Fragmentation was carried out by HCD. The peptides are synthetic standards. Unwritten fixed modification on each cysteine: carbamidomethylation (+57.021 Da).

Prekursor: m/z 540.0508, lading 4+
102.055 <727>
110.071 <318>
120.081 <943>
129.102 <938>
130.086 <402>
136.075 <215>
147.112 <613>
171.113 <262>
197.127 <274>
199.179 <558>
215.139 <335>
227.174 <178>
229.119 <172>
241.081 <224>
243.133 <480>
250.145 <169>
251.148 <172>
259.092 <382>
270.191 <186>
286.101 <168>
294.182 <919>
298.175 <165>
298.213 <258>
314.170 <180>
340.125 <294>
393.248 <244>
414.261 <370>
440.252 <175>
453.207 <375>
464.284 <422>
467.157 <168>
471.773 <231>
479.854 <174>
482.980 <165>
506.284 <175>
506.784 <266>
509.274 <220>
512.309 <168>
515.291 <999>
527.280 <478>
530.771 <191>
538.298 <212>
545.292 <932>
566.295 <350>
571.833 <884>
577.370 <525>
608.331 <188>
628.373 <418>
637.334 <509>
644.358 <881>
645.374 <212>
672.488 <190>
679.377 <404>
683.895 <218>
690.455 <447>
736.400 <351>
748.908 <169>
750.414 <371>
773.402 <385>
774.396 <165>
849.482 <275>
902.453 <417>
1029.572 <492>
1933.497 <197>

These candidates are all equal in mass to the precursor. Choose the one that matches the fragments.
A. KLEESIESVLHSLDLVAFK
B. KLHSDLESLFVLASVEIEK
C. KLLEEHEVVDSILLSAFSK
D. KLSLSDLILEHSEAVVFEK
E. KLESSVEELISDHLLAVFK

E.

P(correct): 0.99
Peaks accounted for:
* 515.29 = y9 2+
* 120.08 = immonium F
* 129.10 = y1-H2O
* 545.29 = b5
* 294.18 = y2
* 571.83 = y10 2+
* 644.36 = b6
* 102.06 = immonium E
* 147.11 = y1
* 199.18 = int(LI-CO)
* 577.37 = y5
* 1029.57 = y9
* 243.13 = int(LE)
* 527.28 = b5-H2O
* 690.46 = y6
* 464.28 = y4
* 628.37 = y11 2+
* 902.45 = b8
* 130.09 = y1-NH3
* 773.40 = b7
* 259.09 = int(EE)
* 453.21 = int(ISDH)
* 414.26 = y7 2+
* 215.14 = int(LE-CO)
* 110.07 = immonium H
* 340.13 = int(SDH)
* 197.13 = y3 2+
* 506.78 = y9-NH3 2+
* 171.11 = int(AV)
* 298.21 = int(LLA)
* 393.25 = y3
* 471.77 = y8 2+
* 241.08 = int(EE-H2O)
* 683.90 = y12-H2O 2+
* 538.30 = y14 3+
* 608.33 = b11 2+
* 314.17 = b6-NH3 2+
* 227.17 = int(LI)
* 506.28 = y9-H2O 2+
* 440.25 = b4-H2O
* 251.15 = int(HL)
* 229.12 = int(VE)
* 748.91 = y13-NH3 2+